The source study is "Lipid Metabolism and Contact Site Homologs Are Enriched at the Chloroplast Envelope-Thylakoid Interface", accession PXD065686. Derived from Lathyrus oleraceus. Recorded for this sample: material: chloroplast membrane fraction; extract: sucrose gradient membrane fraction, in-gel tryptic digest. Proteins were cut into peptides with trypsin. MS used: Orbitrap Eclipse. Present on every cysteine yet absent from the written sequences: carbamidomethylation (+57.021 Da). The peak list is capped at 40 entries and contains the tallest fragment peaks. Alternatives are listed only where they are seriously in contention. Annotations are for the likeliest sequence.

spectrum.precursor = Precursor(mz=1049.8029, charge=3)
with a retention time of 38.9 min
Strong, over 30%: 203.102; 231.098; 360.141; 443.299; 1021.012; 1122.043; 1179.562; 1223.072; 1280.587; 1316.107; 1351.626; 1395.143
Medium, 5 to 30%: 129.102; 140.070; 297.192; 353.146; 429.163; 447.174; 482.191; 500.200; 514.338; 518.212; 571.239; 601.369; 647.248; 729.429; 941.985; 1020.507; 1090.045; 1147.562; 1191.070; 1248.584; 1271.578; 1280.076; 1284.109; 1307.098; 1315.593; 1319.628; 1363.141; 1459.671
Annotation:
231.098 → b2
203.102 → a2
443.299 → y4
360.141 → b3
297.192 → internal PAK
500.200 → b5-H2O
601.369 → y6
729.429 → y7
129.102 → y1-H2O
429.163 → b4-H2O
447.174 → b4
571.239 → b6-H2O
514.338 → y5
1315.593 → y25²⁺
1280.076 → y24²⁺
1271.578 → y24-NH3²⁺
1020.507 → y19²⁺
518.212 → b5
1307.098 → y25-NH3²⁺
Proposed peptide: TEESAADSDSDSAANYKDTM[Oxidation]EALQSAPAKK (prob. 90%)
Modifications: oxidation on M20
Molecular formula: C127H203N35O56S
Matched intensity: 45%
Cleavages seen: 10 of 29
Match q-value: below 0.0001
Protein: Protein TIC 100 (KIW84_057159, A0A9D4X3G5)
Residues: 52-81
Taxon: Pisum sativum